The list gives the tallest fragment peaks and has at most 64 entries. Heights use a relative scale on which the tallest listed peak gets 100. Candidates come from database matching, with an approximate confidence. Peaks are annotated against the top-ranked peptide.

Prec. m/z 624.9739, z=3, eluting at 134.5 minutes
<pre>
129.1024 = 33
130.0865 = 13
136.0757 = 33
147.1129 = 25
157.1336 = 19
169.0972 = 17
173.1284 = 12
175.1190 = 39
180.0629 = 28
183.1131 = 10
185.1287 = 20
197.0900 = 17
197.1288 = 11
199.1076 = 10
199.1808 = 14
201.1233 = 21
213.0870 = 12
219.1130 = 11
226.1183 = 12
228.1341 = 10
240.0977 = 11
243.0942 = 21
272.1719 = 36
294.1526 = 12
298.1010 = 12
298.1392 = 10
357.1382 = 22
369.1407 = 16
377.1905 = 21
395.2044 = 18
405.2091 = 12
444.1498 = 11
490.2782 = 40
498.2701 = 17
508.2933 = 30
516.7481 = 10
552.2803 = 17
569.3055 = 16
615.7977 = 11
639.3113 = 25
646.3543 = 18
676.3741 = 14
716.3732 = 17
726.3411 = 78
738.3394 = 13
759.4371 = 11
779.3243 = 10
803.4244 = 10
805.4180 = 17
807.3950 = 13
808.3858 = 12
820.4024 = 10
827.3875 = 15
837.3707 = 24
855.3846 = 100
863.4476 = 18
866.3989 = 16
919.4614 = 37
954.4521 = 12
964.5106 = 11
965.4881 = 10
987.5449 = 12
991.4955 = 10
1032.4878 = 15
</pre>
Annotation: y1 +R (175.1190), y3 +TE (405.2091), y4 +F (552.2803), y5 +S (639.3113), y6 +S (726.3411), y7 +E (855.3846), y8 +V (954.4521), b3 +GVH (294.1526), b4 +T (395.2044), b5 +I (508.2933), b7 +PA (676.3741), b8 +E (805.4180), b9 +N (919.4614), y7-H2O (837.3707), b4-H2O (377.1905), b5-H2O (490.2782), a2 (129.1024), internal PA (169.0972), internal PAE (298.1392)
Proposed peptides:
1) GVHTIPAENVESSFTER, 0.99
Modified residues: none; Calculated mass: 1871.9014 Da; Precursor mass error: -0.8 ppm; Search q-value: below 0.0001; Order not fixed by the main ion series: G1-H3, P6-A7, T15-E16

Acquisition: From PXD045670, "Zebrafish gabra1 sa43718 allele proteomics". This one is from Danio rerio. TCA precipitation, PreOmics iST tryptic digestion, C18 nanoLC (180 min gradient), Q Exactive Plus DDA top10 positive mode, label-free spectral counts. Sample conditions: material: whole brain homogenate. The protease here was trypsin.